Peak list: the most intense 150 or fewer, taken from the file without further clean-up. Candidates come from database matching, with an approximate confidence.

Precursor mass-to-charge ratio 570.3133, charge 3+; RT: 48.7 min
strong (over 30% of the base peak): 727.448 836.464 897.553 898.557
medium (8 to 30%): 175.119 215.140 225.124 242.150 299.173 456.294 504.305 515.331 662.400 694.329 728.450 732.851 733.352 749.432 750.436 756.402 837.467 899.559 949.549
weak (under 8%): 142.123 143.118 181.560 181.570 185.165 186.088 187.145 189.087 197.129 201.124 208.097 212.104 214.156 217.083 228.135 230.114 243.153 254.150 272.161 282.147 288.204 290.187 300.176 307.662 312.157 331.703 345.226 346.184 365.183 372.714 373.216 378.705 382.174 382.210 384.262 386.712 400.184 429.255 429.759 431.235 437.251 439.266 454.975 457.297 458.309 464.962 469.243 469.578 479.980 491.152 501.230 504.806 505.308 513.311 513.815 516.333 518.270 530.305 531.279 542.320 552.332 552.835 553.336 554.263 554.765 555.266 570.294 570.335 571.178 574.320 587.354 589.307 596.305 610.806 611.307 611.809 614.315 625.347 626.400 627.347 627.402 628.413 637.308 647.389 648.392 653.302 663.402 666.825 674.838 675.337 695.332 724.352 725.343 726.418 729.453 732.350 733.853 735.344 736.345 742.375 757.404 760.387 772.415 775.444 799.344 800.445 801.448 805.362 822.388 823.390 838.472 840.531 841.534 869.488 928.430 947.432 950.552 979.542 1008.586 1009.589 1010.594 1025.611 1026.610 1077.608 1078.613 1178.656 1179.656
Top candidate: ITGSTATQLSSFK[Acetyl]K[Acetyl]R 90%
Modified residues: acetylation on K13 and acetylation on K14; Calculated mass: 1707.9155 Da; Mass error: +1.5 ppm; Share of listed intensity explained: 24%; Cleavages seen: 12 of 14; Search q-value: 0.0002; From protein: ATP synthase subunit d, mitochondrial (ATP7, P30902); Location: 22-36; Organism: Saccharomyces cerevisiae; Stretches of unproven order: I1-T2, S4-T5
Labelled peaks:
| m/z | ion |
|---|---|
| 175.119 | y_1 |
| 345.226 | y_2 |
| 515.331 | y_3 |
| 662.400 | y_4 |
| 331.703 | y_4++ |
| 749.432 | y_5 |
| 836.464 | y_6 |
| 949.549 | y_7 |
| 1077.608 | y_8 |
| 1178.656 | y_9 |
| 625.347 | y_10++ |
| 215.140 | b_2 |
| 272.161 | b_3 |
| 531.279 | b_6 |
| 760.387 | b_8 |
| 530.305 | y_8-H2O++ |
| 197.129 | b_2-H2O |
| 254.150 | b_3-H2O |
| 614.315 | b_7-H2O |
| 742.375 | b_8-H2O |
| 187.145 | a_2 |
| 143.118 | imm. K(ac) |
| 516.333 | y_3 13C |
| 663.402 | y_4 13C |
| 750.436 | y_5 13C |
| 837.467 | y_6 13C |
| 838.472 | y_6 13C2 |
| 950.552 | y_7 13C |
| 1078.613 | y_8 13C |
| 1179.656 | y_9 13C |

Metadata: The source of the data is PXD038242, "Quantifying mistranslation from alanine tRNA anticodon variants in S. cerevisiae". Organism of origin: Saccharomyces cerevisiae. The digesting enzyme was trypsin. Note that the data were acquired on Orbitrap Eclipse with HCD fragmentation.